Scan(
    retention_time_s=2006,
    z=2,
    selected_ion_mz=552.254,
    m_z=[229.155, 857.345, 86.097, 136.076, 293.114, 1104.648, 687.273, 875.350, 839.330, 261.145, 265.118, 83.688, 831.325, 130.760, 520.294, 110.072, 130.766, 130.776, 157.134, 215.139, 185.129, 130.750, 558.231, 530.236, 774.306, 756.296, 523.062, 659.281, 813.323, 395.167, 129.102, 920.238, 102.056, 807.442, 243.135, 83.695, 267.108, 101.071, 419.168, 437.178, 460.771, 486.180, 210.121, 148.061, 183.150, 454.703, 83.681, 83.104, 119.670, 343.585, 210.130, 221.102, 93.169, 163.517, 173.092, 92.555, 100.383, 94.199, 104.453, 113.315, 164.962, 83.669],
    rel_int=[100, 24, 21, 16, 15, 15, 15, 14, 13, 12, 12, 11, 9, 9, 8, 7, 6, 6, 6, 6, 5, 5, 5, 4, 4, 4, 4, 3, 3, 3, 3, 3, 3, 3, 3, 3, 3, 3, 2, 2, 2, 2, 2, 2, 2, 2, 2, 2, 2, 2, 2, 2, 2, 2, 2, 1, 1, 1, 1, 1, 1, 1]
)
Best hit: YEQHESTPL
Confidence: confident
Modified residues: none; Share of listed intensity explained: 60%; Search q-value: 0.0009; Neutral mass: 1102.493 Da; Residues whose order the peaks leave open: Y1-E2, Q3-H4, P8-L9
Ion assignments: 86.097 [imm L/I] | 101.071 [imm Q] | 102.056 [imm E] | 110.072 [imm H] | 136.076 [imm Y] | 229.155 [y2] | 265.118 [a2] | 267.108 [int(HE)] | 293.114 [b2] | 395.167 [int(EQH)] | 530.236 [a4] | 558.231 [b4] | 659.281 [a5] | 687.273 [b5] | 756.296 [b6-18] | 774.306 [b6] | 857.345 [b7-18] | 875.350 [b7]

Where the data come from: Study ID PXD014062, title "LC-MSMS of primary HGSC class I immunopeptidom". This one is from Homo sapiens. Recorded for this sample: material: ovarian tumor tissue; clinical group: high-grade serous ovarian carcinoma; extract: MHC class I immunoprecipitated peptides (W6/32). Take into account that no protease digestion was applied to these peptides. The spectra were recorded on Q Exactive HF.